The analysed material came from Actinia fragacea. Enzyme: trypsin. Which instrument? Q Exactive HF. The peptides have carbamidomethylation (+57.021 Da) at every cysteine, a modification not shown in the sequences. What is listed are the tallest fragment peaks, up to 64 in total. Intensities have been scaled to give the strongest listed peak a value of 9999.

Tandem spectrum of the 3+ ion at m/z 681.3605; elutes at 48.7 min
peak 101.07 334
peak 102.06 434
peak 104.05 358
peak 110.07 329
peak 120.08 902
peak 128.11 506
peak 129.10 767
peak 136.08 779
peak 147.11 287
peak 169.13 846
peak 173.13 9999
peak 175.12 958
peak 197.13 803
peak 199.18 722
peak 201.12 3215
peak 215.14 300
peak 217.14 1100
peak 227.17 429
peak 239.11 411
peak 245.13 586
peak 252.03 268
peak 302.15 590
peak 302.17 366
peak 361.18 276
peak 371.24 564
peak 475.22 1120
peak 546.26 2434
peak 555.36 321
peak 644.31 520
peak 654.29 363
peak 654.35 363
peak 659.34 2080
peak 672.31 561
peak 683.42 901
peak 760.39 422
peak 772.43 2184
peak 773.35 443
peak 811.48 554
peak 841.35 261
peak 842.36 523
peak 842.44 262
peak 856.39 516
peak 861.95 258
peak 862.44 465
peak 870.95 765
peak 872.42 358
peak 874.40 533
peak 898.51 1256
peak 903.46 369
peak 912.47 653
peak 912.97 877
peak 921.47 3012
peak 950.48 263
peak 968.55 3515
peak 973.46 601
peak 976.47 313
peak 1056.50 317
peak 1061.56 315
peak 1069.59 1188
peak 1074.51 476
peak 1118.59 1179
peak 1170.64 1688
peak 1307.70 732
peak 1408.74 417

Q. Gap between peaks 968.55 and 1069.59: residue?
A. For a gap of 101.04, the match is threonine (T), with residue mass 101.05.

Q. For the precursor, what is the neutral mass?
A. It is 2041.060 Da, since (m/z − 1.00728) × 3 gives that value.

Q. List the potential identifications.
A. SITGFQTHTTPVLLANGER
Conf.: 99%

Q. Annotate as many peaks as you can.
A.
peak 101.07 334 imm(Q)
peak 102.06 434 imm(E)
peak 104.05 358 ?
peak 110.07 329 imm(H)
peak 120.08 902 imm(F)
peak 128.11 506 ?
peak 129.10 767 ?
peak 136.08 779 ?
peak 147.11 287 ?
peak 169.13 846 internal-PV-28
peak 173.13 9999 a2
peak 175.12 958 y1
peak 197.13 803 internal-PV
peak 199.18 722 internal-LL-28
peak 201.12 3215 b2
peak 215.14 300 internal-IT
peak 217.14 1100 ?
peak 227.17 429 internal-LL
peak 239.11 411 internal-TH
peak 245.13 586 ?
peak 252.03 268 ?
peak 302.15 590 ?
peak 302.17 366 b3
peak 361.18 276 y3
peak 371.24 564 ?
peak 475.22 1120 y4
peak 546.26 2434 y5
peak 555.36 321 ?
peak 644.31 520 ?
peak 654.29 363 ?
peak 654.35 363 y12(2+)
peak 659.34 2080 y6
peak 672.31 561 ?
peak 683.42 901 ?
peak 760.39 422 y14-17(2+)
peak 772.43 2184 y7
peak 773.35 443 ?
peak 811.48 554 ?
peak 841.35 261 ?
peak 842.36 523 ?
peak 842.44 262 y15(2+)
peak 856.39 516 ?
peak 861.95 258 y16-18(2+)
peak 862.44 465 y16-17(2+)
peak 870.95 765 y16(2+)
peak 872.42 358 b8
peak 874.40 533 ?
peak 898.51 1256 ?
peak 903.46 369 ?
peak 912.47 653 y17-18(2+)
peak 912.97 877 y17-18(2+) M+1
peak 921.47 3012 y17(2+)
peak 950.48 263 ?
peak 968.55 3515 y9
peak 973.46 601 b9
peak 976.47 313 ?
peak 1056.50 317 b10-18
peak 1061.56 315 ?
peak 1069.59 1188 y10
peak 1074.51 476 b10
peak 1118.59 1179 ?
peak 1170.64 1688 y11
peak 1307.70 732 y12
peak 1408.74 417 y13